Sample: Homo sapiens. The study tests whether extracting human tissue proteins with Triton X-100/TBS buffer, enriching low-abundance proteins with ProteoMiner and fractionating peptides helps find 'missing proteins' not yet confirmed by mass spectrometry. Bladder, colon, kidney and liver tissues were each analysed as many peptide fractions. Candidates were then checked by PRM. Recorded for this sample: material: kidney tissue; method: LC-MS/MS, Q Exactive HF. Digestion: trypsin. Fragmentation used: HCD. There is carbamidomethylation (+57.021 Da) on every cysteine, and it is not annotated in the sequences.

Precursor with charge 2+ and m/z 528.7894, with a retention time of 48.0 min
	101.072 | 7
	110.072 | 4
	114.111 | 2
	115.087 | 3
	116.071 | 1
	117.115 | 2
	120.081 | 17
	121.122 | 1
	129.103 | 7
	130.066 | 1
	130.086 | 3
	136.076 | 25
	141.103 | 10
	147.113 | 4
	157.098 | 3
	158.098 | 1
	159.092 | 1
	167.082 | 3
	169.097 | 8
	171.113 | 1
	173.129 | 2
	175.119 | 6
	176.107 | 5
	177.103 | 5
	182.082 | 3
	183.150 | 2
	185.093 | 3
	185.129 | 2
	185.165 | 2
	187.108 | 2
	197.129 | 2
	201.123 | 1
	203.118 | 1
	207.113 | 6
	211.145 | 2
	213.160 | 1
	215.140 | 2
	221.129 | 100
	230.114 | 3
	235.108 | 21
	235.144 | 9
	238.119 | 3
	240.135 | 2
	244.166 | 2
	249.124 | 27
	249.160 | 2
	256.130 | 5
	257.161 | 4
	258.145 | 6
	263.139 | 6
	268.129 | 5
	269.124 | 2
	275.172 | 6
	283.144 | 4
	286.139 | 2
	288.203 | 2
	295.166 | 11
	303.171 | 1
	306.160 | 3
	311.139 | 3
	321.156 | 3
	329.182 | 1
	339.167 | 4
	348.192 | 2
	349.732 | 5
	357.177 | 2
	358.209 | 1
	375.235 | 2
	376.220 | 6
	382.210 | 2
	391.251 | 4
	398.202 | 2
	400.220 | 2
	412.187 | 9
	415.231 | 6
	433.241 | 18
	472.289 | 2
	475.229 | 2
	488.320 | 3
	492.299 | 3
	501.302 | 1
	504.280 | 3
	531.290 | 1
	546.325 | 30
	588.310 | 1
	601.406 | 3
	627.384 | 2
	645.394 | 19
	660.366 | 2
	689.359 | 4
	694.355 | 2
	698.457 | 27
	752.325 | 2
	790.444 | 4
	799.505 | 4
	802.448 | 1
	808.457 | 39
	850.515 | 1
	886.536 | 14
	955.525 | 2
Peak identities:
101.072	immonium Q
120.081	immonium F
129.103	y1-H2O
130.086	y1-NH3
136.076	immonium Y
147.113	y1
171.113	internal IG
185.165	internal VI-CO
213.160	internal VI
221.129	a2
230.114	internal TQ
235.144	internal YV-CO
249.124	b2
257.161	y2-H2O
258.145	y2-NH3
263.139	internal YV
275.172	y2
283.144	internal FY-CO
311.139	internal FY
358.209	y3-H2O
376.220	y3
400.220	internal IGTQ
412.187	b3
415.231	y4-H2O
433.241	y4
546.325	y5
627.384	y6-H2O
645.394	y6
790.444	y7-H2O
808.457	y7
955.525	y8
Peptide call: TFYVIGTQK
Confidence: 99%
Modified residues: none
Formula: C50H77N11O14
Explained intensity: 60%
Protein: FERM domain-containing protein 3 (FRMD3, A2A2Y4)
Protein positions: 270-278
Species: Homo sapiens
Observed mass: 1055.564 Da
Stretches of unproven order: none
Further peaks fit a co-eluting peptide: APSTPLLTVR, charge 2, m/z 527.82; its peaks: b2 169.097, y1 175.119, b3 256.130, b4 357.177, y3 375.235, y4 488.320, y5 601.406, y6 698.457, y7 799.505, y8 886.536